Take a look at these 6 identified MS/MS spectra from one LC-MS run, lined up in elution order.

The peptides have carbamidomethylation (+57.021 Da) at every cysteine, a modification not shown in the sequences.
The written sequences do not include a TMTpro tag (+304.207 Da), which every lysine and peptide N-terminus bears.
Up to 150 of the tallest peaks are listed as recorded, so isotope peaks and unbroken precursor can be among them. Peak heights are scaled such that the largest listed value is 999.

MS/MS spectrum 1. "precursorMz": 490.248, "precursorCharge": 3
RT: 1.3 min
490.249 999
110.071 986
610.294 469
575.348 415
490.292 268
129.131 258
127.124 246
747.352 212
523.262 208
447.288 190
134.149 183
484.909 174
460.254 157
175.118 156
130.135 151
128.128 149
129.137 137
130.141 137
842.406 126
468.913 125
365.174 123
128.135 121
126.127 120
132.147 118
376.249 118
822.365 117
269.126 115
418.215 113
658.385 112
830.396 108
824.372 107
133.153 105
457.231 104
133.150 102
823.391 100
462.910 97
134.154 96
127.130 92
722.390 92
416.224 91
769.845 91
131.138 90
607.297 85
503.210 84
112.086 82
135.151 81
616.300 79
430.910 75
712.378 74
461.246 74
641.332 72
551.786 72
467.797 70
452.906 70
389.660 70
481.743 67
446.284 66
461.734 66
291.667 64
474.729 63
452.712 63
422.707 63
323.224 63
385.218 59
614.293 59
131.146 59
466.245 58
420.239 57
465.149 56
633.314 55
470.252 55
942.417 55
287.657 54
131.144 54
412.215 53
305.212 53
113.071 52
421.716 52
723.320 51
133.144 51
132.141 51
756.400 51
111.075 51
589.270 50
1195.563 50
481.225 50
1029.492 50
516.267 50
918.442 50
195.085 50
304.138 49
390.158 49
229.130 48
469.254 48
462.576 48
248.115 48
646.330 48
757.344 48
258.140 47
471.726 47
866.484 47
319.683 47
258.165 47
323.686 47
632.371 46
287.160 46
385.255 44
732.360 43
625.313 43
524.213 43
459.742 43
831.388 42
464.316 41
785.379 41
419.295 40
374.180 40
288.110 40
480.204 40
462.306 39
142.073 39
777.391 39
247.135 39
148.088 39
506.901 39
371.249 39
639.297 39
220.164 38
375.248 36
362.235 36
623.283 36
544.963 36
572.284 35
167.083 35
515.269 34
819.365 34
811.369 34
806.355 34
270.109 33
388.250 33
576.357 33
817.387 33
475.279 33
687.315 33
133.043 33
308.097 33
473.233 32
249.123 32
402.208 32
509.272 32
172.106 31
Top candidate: AAQM(+15.99)HSGYQR
Reliability: almost certain
Mods: oxidation on M4
Protein's organism: Homo sapiens
What each peak is: 110.071 immonium H; 111.075 immonium H M+1; 112.086 immonium R-NH3; 126.127 reporter ion; 127.124 reporter ion; 127.130 reporter ion; 128.128 reporter ion; 128.135 reporter ion; 129.131 reporter ion; 129.137 reporter ion; 130.135 reporter ion; 130.141 reporter ion; 131.138 reporter ion; 131.144 reporter ion; 131.146 reporter ion; 132.141 reporter ion; 132.147 reporter ion; 133.144 reporter ion; 133.150 reporter ion; 133.153 reporter ion; 134.149 reporter ion; 134.154 reporter ion; 135.151 reporter ion; 175.118 y1; 305.212 tag ion; 365.174 y6-H2O++; 374.180 y6++; 376.249 b1; 419.295 a2; 421.716 b5-NH3++; 447.288 b2; 466.245 y3; 468.913 parent-CH4SO+++; 490.249 parent+++; 503.210 y8-NH3++; 523.262 y4; 575.348 b3; 610.294 y5; 639.297 b9-NH3++; 658.385 b4-CH4SO; 722.390 b4; 747.352 y6; 830.396 y7-CH4SO; 842.406 b5-NH3; 1029.492 y9-CH4SO

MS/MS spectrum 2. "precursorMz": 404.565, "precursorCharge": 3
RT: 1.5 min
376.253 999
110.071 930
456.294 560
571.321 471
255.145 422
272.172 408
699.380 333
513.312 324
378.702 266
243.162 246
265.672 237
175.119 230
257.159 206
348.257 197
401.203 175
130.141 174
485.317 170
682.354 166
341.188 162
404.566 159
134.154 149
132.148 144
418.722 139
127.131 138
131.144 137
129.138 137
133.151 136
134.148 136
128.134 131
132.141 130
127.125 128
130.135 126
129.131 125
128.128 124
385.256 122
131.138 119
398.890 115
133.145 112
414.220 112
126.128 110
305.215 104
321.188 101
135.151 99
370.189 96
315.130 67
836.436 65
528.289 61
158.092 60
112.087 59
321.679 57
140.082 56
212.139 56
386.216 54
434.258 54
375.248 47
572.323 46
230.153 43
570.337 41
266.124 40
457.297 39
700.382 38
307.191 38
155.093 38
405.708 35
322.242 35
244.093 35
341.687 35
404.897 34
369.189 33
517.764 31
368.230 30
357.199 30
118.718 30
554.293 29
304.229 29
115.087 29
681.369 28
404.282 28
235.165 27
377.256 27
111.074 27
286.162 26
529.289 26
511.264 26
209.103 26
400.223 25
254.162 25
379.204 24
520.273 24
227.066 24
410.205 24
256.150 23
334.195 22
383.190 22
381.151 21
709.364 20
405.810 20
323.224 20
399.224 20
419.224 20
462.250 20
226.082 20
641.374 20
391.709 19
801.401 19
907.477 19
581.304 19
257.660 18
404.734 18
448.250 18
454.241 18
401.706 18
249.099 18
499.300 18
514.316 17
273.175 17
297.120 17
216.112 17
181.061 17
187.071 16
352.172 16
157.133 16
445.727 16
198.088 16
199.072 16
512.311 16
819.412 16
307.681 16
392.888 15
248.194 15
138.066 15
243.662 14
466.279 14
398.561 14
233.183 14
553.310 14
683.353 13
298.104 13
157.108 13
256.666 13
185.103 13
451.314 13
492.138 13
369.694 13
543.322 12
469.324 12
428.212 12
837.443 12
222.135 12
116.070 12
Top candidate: AHQDALPR
Reliability: almost certain
Mods: only the fixed ones
Protein's organism: Homo sapiens
What each peak is: 110.071 immonium H; 111.074 immonium H M+1; 112.087 immonium R-NH3; 126.128 reporter ion; 127.125 reporter ion; 127.131 reporter ion; 128.128 reporter ion; 128.134 reporter ion; 129.131 reporter ion; 129.138 reporter ion; 130.135 reporter ion; 130.141 reporter ion; 131.138 reporter ion; 131.144 reporter ion; 132.141 reporter ion; 132.148 reporter ion; 133.145 reporter ion; 133.151 reporter ion; 134.148 reporter ion; 134.154 reporter ion; 135.151 reporter ion; 157.108 y1-H2O; 158.092 y1-NH3; 175.119 y1; 187.071 int. DA; 244.093 int. QD; 254.162 y2-H2O; 255.145 y2-NH3; 256.150 y2-NH3 M+1; 257.159 b2++; 257.660 b2++ M+1; 266.124 int. HQ; 272.172 y2; 273.175 y2 M+1; 286.162 y5++; 305.215 tag ion; 315.130 int. QDA; 321.188 b3++; 341.188 y6-H2O++; 341.687 y6-H2O++ M+1; 348.257 a1; 368.230 y3-NH3; 370.189 b4-NH3++; 376.253 b1; 377.256 b1 M+1; 378.702 b4++; 379.204 b4++ M+1; 381.151 int. HQD; 385.256 y3; 398.561 parent-H2O+++; 398.890 parent-NH3+++; 399.224 parent-NH3+++ M+1; 404.566 parent+++; 404.897 parent+++ M+1; 410.205 y7-NH3++; 414.220 b5++; 418.722 y7++; 419.224 y7++ M+1; 428.212 int. QDAL; 456.294 y4; 457.297 y4 M+1; 462.250 b6-NH3++; 485.317 a2; 513.312 b2; 514.316 b2 M+1; 553.310 y5-H2O; 554.293 y5-NH3; 571.321 y5; 572.323 y5 M+1; 641.374 b3; 681.369 y6-H2O; 682.354 y6-NH3; 683.353 y6-NH3 M+1; 699.380 y6; 700.382 y6 M+1; 819.412 y7-NH3; 836.436 y7; 837.443 y7 M+1

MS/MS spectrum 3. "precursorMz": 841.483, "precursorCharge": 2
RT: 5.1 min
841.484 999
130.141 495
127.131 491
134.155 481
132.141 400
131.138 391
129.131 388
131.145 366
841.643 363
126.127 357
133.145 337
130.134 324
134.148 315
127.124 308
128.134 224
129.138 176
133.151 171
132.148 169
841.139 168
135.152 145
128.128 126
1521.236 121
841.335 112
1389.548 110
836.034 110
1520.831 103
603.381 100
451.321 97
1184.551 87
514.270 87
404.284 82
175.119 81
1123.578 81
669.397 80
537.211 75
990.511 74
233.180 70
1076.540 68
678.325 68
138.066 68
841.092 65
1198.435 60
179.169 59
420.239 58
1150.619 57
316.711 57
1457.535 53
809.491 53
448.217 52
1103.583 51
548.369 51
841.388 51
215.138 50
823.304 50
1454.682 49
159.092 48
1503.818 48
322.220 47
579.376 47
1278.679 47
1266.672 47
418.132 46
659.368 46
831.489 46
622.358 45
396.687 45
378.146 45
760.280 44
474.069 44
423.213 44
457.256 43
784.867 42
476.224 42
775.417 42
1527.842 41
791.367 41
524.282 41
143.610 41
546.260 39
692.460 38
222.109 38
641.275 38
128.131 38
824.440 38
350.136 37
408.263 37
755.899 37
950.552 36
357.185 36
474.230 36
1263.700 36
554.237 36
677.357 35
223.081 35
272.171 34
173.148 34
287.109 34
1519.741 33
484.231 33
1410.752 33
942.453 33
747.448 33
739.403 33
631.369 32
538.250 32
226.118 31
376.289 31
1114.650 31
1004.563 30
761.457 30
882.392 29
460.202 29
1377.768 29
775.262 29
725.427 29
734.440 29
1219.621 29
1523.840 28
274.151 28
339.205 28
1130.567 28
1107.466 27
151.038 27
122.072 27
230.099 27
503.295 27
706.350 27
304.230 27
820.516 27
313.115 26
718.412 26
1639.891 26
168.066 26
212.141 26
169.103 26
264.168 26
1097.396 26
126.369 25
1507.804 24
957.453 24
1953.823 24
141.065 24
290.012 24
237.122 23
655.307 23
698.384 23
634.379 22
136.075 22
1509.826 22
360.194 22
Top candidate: VGAAEEELQK
Reliability: highly likely
Mods: only the fixed ones
Protein's organism: Homo sapiens
What each peak is: 126.127 reporter ion; 127.124 reporter ion; 127.131 reporter ion; 128.128 reporter ion; 128.131 reporter ion; 128.134 reporter ion; 129.131 reporter ion; 129.138 reporter ion; 130.134 reporter ion; 130.141 reporter ion; 131.138 reporter ion; 131.145 reporter ion; 132.141 reporter ion; 132.148 reporter ion; 133.145 reporter ion; 133.151 reporter ion; 134.148 reporter ion; 134.155 reporter ion; 135.152 reporter ion; 376.289 a1; 404.284 b1; 451.321 y1; 579.376 y2; 603.381 b4; 692.460 y3; 841.484 parent++; 950.552 y5; 990.511 b7; 1103.583 b8; 1150.619 y7; 1278.679 y9

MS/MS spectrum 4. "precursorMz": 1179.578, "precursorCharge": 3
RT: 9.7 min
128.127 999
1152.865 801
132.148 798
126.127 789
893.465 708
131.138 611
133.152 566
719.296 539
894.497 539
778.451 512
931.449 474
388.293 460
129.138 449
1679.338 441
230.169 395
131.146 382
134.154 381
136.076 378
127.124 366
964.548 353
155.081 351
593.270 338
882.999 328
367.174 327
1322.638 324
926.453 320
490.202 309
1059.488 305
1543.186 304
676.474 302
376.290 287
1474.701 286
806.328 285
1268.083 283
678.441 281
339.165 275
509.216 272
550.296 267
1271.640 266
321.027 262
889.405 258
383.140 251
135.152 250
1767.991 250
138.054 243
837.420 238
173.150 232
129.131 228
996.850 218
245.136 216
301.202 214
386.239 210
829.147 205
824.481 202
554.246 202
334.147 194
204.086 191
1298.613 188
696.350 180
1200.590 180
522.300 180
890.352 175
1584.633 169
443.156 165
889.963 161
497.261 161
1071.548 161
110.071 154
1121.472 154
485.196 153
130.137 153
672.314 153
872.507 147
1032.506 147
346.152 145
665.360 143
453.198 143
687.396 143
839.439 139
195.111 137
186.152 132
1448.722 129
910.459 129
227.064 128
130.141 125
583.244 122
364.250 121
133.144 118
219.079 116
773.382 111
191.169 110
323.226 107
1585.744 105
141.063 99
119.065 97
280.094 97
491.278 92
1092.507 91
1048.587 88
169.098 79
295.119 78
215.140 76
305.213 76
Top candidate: SSWIDPPEEEHSPQLTQAELESCMK
Reliability: highly likely
Mods: only the fixed ones
Protein's organism: Homo sapiens
What each peak is: 110.071 immonium H; 126.127 reporter ion; 127.124 reporter ion; 128.127 reporter ion; 129.131 reporter ion; 129.138 reporter ion; 130.137 reporter ion; 130.141 reporter ion; 131.138 reporter ion; 131.146 reporter ion; 132.148 reporter ion; 133.144 reporter ion; 133.152 reporter ion; 134.154 reporter ion; 135.152 reporter ion; 305.213 tag ion; 364.250 a1; 665.360 b3; 778.451 b4; 889.405 b13-H2O++; 893.465 b5; 1071.548 y6; 1200.590 y7; 1271.640 y8; 1322.638 y20++; 1474.701 b10

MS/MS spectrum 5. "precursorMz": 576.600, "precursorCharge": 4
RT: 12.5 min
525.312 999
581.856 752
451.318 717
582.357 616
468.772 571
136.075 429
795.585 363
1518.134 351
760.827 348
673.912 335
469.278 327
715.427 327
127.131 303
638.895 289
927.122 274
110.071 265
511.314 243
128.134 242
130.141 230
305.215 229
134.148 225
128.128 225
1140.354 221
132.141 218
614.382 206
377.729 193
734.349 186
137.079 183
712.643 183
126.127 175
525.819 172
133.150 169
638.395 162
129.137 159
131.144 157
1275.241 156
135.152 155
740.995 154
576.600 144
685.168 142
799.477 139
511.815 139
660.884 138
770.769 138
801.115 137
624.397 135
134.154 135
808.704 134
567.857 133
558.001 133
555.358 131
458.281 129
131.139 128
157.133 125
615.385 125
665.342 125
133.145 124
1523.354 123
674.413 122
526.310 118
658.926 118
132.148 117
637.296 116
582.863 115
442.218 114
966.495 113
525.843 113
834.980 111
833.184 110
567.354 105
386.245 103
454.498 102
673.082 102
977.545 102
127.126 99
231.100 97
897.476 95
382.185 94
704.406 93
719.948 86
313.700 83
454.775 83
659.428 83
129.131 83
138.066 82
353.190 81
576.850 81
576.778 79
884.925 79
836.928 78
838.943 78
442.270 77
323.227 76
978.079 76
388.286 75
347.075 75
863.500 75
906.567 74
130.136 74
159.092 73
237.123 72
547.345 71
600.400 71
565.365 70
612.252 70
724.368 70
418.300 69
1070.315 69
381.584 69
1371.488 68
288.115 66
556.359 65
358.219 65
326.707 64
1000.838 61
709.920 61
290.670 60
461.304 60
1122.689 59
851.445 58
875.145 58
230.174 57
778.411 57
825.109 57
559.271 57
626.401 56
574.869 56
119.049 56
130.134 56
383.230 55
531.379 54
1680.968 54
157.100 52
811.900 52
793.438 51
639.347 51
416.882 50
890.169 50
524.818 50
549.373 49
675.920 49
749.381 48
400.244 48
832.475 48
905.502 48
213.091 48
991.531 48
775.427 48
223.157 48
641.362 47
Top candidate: IHPFHILIALETYK
Reliability: almost certain
Mods: only the fixed ones
Protein's organism: Homo sapiens
What each peak is: 110.071 immonium H; 126.127 reporter ion; 127.126 reporter ion; 127.131 reporter ion; 128.128 reporter ion; 128.134 reporter ion; 129.131 reporter ion; 129.137 reporter ion; 130.134 reporter ion; 130.136 reporter ion; 130.141 reporter ion; 131.139 reporter ion; 131.144 reporter ion; 132.141 reporter ion; 132.148 reporter ion; 133.145 reporter ion; 133.150 reporter ion; 134.148 reporter ion; 134.154 reporter ion; 135.152 reporter ion; 136.075 immonium Y; 305.215 tag ion; 326.707 b3++; 358.219 y3++; 382.185 int. HPF; 400.244 b4++; 418.300 b1; 451.318 y1; 468.772 b5++; 469.278 b5++ M+1; 525.312 b6++; 555.358 b2; 556.359 b2 M+1; 576.600 parent++++; 576.850 parent++++ M+1; 581.856 b7++; 582.357 b7++ M+1; 582.863 b7++ M+2; 614.382 y2; 615.385 y2 M+1; 638.395 b8++; 673.912 b9++; 674.413 b9++ M+1; 675.920 y9-NH3++; 715.427 y3; 799.477 b4

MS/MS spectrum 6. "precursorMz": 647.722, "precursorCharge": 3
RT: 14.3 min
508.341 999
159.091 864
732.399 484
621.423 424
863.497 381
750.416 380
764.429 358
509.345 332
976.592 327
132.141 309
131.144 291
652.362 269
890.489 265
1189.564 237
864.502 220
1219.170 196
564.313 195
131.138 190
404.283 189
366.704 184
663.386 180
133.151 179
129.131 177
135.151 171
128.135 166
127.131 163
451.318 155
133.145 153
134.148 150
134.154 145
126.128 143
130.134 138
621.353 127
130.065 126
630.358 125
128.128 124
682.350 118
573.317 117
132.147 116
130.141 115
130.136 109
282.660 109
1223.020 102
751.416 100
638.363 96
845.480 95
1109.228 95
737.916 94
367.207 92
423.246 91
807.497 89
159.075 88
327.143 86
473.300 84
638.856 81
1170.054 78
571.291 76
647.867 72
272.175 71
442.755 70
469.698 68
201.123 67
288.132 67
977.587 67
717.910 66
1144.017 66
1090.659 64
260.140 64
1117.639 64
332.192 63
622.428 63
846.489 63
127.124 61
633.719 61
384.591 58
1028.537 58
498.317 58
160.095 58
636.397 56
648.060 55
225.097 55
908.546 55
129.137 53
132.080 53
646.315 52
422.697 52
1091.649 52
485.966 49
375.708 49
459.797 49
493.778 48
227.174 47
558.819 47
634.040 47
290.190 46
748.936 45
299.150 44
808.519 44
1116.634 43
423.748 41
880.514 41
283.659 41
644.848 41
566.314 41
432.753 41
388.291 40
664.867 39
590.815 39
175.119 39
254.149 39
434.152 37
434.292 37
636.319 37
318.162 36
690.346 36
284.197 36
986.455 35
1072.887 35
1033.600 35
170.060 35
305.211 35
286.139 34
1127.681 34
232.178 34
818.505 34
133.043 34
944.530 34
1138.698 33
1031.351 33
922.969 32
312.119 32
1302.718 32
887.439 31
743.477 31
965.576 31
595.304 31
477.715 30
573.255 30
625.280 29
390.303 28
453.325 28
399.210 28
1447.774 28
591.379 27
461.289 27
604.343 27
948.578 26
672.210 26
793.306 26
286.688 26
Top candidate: VCVSLLGTWIGK
Reliability: almost certain
Mods: only the fixed ones
Protein's organism: Homo sapiens
What each peak is: 126.128 reporter ion; 127.124 reporter ion; 127.131 reporter ion; 128.128 reporter ion; 128.135 reporter ion; 129.131 reporter ion; 129.137 reporter ion; 130.134 reporter ion; 130.136 reporter ion; 130.141 reporter ion; 131.138 reporter ion; 131.144 reporter ion; 132.141 reporter ion; 132.147 reporter ion; 133.043 immonium C(cam); 133.145 reporter ion; 133.151 reporter ion; 134.148 reporter ion; 134.154 reporter ion; 135.151 reporter ion; 159.075 int. GT; 159.091 immonium W; 160.095 immonium W M+1; 201.123 int. SL; 227.174 int. LL; 260.140 int. TW-CO; 284.197 int. LLG; 288.132 int. TW; 404.283 b1; 434.292 y1-NH3; 451.318 y1; 508.341 y2; 509.345 y2 M+1; 564.313 b2; 621.423 y3; 622.428 y3 M+1; 663.386 b3; 732.399 b4-H2O; 750.416 b4; 751.416 b4 M+1; 807.497 y4; 845.480 b5-H2O; 846.489 b5-H2O M+1; 863.497 b5; 864.502 b5 M+1; 908.546 y5; 965.576 y6; 976.592 b6; 1033.600 b7; 1116.634 b8-H2O; 1302.718 b9-H2O

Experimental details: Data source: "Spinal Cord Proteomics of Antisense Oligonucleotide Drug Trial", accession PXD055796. Origin (species): Homo sapiens. Conditions of this sample: run type: fraction series; material: spinal cord tissue; extract: high-pH reversed-phase peptide fraction; fraction: 55. Digestion protease: trypsin. MS2 spectra: HCD, acquired on Orbitrap Astral.